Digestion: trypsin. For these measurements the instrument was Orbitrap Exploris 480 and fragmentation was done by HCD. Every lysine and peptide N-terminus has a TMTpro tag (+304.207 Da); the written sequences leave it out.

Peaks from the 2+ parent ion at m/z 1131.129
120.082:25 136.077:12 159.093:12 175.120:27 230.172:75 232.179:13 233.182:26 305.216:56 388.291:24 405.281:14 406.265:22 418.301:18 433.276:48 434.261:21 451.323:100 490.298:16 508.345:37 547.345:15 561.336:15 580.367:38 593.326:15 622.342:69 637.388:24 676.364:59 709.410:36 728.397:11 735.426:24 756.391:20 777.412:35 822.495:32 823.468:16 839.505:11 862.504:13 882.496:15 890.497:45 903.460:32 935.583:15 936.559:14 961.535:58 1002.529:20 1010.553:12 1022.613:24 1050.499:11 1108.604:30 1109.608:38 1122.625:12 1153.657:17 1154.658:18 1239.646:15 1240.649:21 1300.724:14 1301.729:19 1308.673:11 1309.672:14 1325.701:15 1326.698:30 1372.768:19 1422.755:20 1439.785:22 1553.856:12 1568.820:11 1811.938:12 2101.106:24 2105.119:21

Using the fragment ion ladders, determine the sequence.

A neutral mass of 2260.243 Da follows from the precursor at m/z 1131.129 with charge 2+.

y ions, from the C-terminus, starting at water plus a proton (19.018):
y1 451.323: +432.305 = K(+304.21)
y2 580.367: +129.044 = E
y3 709.410: +129.043 = E
y4 822.495: +113.085 = L/I
y5 935.583: +113.088 = L/I
y6 1022.613: +87.030 = S
y7 1153.657: +131.044 = M
y8 1300.724: +147.067 = F
Mass difference, last y ion to MH+: 960.53 = unidentified residues

Reading from the N-terminal end, the b series starts at a proton (1.007):
b1 433.276: +432.269 = Q with the terminal +304.21
b2 490.298: +57.022 = G
b3 561.336: +71.038 = A
b4 676.364: +115.028 = D
b5 777.412: +101.048 = T
b6 890.497: +113.085 = L/I
b7 961.535: +71.038 = A
b8 1108.604: +147.069 = F
b9 1239.646: +131.042 = M

The peptide assignment is QGADTLAFMSLLEEK, for which the calculated mass is 2260.227 Da. Caveat: nothing in these steps tells L from I.

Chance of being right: 0.99
Annotated peaks: imm(F) = 120.08, tag ion = 305.22, a1 = 405.28, b1 = 433.28, y1 = 451.32, b2 = 490.30, b3 = 561.34, y2 = 580.37, b4 = 676.36, y3 = 709.41, b5 = 777.41, y4 = 822.50, a6 = 862.50, b6 = 890.50, y5 = 935.58, b7 = 961.54, y6 = 1022.61, b8 = 1108.60, b8 13C = 1109.61, precursor-17^2 = 1122.63, y7 = 1153.66, y7 13C = 1154.66, b9 = 1239.65, b9 13C = 1240.65, y8 = 1300.72, y8 13C = 1301.73, b10-18 = 1308.67, b10-18 13C = 1309.67